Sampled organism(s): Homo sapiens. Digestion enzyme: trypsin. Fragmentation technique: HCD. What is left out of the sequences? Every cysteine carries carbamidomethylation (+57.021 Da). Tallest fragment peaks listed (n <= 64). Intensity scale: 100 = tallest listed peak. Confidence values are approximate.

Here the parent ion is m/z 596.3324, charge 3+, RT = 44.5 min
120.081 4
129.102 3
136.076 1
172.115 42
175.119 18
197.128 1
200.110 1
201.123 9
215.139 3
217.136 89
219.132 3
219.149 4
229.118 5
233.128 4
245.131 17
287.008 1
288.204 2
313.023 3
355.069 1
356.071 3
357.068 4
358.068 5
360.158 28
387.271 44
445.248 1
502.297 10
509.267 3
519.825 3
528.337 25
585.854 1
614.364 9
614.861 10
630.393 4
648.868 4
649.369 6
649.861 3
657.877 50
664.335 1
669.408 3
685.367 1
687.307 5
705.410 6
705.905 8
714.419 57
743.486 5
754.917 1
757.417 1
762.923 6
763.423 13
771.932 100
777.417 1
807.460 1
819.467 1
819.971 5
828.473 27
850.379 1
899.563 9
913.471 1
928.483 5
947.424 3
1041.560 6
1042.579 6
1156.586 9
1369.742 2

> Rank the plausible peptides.
* MLDISGDRGVLKDVIR 0.99

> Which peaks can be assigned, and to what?
y14^2 = 771.932; a2 = 217.136; y13^2 = 714.419; y12^2 = 657.877; y3 = 387.271; b3 = 360.158; y15^2 = 828.473; y9^2 = 528.337; y1 = 175.119; b2 = 245.131; y14-NH3^2 = 763.423; y4 = 502.297; y11^2 iso1 = 614.861; y11^2 = 614.364; internal-IS = 201.123; y8 = 899.563; y13-NH3^2 = 705.905; y12-NH3^2 = 649.369; y14-H2O^2 = 762.923; y13-H2O^2 = 705.410; internal-LD = 229.118; y5 = 630.393; y12-H2O^2 = 648.868; y9-NH3^2 = 519.825; y2 = 288.204; y15-H2O^2 = 819.467; y10^2 = 585.854

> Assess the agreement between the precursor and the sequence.
Calculated m/z 596.3330 implies an error of -1.0 ppm.

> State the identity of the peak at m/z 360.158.
m/z 360.158 represents b3, namely the first 3 residues (MLD), charge 1+.

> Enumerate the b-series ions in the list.
b2 and b3.

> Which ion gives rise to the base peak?
Ion y14^2 is the peak at m/z 771.932: the last 14 residues (DISGDRGVLKDVIR), charge 2+.